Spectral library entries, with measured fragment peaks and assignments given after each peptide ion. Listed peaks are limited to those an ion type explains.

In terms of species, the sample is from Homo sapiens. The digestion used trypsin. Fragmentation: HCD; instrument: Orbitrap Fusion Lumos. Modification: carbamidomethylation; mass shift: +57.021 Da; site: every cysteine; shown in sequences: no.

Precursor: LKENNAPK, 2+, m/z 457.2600
m/z 129.102: 999 = y1-H2O
m/z 130.086: 75 = y1-NH3
m/z 147.113: 130 = y1
m/z 226.155: 73 = y2-H2O
m/z 242.187: 31 = b2
m/z 244.166: 384 = y2
m/z 315.204: 62 = y3
m/z 340.126: 82 = int. ENN-H2O
m/z 358.137: 68 = int. ENN
m/z 392.205: 113 = y7-NH3²⁺
m/z 400.718: 152 = y7²⁺
m/z 429.174: 56 = int. ENNA
m/z 429.246: 30 = y4
m/z 543.288: 93 = y5
m/z 654.323: 70 = y6-H2O
m/z 672.333: 460 = y6
m/z 783.407: 44 = y7-NH3
m/z 800.428: 140 = y7
ID confidence: 99%